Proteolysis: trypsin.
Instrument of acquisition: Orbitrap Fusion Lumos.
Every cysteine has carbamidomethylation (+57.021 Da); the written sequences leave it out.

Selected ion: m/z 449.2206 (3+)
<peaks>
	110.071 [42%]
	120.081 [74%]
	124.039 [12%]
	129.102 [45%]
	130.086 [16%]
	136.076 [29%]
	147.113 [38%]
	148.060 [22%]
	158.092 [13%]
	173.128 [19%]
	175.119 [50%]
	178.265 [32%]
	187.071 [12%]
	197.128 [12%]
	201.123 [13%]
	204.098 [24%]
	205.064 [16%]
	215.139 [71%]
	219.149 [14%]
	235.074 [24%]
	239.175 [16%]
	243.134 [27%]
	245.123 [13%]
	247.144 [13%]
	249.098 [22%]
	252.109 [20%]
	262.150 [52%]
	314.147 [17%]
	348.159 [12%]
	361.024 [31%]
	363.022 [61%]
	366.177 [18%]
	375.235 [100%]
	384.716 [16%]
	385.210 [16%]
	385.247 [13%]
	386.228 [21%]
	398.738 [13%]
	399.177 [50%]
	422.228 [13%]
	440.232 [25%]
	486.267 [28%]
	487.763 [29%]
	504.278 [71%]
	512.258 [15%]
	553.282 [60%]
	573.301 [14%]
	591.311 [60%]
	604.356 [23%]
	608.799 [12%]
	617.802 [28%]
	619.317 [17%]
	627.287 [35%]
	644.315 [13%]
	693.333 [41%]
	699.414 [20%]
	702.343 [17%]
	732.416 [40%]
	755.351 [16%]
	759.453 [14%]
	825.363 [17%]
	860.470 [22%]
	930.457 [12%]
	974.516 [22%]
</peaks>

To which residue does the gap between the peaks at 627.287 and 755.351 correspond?
The separation is 128.064, consistent with glutamine (Q) at residue mass 128.059.

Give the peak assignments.
y3	375.235
imm. F	120.081
y4	504.278
y5	591.311
y2	262.150
y1	175.119
b3	399.177
imm. H	110.071
b5	627.287
y4-H2O	486.267
int HID	366.177
b5++	314.147
y6-NH3	702.343
b6	755.351
b4	512.258
y5-H2O	573.301
y1-NH3	158.092
y2-NH3	245.123
y8-NH3	930.457

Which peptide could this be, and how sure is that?
1. FNHIDQSEISR: very high